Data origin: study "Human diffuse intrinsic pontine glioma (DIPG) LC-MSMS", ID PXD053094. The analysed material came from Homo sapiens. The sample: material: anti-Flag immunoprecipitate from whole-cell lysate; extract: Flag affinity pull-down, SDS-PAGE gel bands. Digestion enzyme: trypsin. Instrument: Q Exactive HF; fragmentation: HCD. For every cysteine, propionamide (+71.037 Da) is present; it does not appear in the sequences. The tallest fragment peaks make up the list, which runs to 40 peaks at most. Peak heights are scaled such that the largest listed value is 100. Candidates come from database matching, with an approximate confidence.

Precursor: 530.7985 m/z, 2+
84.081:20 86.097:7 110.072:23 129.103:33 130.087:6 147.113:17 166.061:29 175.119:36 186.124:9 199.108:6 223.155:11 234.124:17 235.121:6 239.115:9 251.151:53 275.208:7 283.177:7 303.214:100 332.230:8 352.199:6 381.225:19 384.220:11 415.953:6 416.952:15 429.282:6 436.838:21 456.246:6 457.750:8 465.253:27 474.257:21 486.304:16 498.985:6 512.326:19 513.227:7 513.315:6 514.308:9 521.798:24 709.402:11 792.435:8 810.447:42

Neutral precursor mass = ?
First m/z − 1.00728, then × 2: 1059.582 Da.

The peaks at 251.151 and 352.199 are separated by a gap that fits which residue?
A difference of 101.048 is observed; it matches threonine (T), residue mass 101.048.

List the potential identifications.
IHTAEKPHK
Conf.: very high

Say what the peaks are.
Imm-K-NH3: 84.081
Imm-L/I: 86.097
Imm-H: 110.072
y1-H2O+: 129.103
y1-NH3+: 130.087
y1+: 147.113
a2+: 223.155
PH internal: 235.121
HT internal: 239.115
b2+: 251.151
b3+: 352.199
y3+: 381.225
b8++: 457.750
y8-H2O++: 465.253
y8++: 474.257
precursor-H2O++: 521.798
y6+: 709.402
y7-H2O+: 792.435
y7+: 810.447

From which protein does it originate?
Zinc finger protein 664 (ZNF664, Q8N3J9), residues 24 to 32.

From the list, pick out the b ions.
b2, b3 and b8.